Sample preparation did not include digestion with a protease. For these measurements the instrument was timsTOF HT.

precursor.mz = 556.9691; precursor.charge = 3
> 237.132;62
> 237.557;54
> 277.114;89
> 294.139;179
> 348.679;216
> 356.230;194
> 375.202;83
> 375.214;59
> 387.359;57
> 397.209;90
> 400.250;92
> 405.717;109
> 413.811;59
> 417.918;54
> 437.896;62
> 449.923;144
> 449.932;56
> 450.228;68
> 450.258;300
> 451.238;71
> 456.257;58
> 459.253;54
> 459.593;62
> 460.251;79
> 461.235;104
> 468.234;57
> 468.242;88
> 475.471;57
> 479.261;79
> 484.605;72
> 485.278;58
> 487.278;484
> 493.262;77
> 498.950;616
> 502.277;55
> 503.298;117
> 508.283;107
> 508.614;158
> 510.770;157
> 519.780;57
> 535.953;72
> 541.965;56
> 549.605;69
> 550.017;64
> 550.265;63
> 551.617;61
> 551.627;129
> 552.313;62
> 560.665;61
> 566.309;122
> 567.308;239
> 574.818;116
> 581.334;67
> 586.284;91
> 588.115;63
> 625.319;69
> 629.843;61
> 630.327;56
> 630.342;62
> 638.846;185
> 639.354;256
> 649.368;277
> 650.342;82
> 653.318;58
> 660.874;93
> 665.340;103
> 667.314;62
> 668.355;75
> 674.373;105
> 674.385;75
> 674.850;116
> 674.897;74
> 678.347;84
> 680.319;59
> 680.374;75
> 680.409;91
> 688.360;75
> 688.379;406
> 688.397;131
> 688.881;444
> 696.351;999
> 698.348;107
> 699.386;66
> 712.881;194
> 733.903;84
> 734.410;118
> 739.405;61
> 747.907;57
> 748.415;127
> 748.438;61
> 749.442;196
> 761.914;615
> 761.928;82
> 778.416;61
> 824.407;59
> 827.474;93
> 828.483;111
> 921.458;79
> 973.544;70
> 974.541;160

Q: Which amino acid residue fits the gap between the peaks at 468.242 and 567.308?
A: Taking the difference yields 99.066, in agreement with valine (V), residue mass 99.068.

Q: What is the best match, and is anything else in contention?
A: AMKHVEPQVKQVFQ (secure)

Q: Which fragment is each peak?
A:
b6(2+) 348.679
QVK internal 356.230
y3-H2O 375.202
b7(2+) 397.209
b4-H2O 450.228
b8(2+) 461.235
b4 468.242
y8(2+) 487.278
KQVF internal 503.298
b9(2+) 510.770
b10-NH3(2+) 566.309
b5 567.308
b10(2+) 574.818
b11-H2O(2+) 629.843
b11-NH3(2+) 630.327
b11-H2O(2+) iso1 630.342
b11(2+) 638.846
b11(2+) iso1 639.354
y5 649.368
a6 668.355
b6-H2O 678.347
PQVKQV internal 680.409
b12(2+) 688.379
b12(2+) iso1 688.881
b6 696.351
y12(2+) 733.903
y12(2+) iso1 734.410
y6 748.438
b13(2+) 761.914
b8 921.458
y8 973.544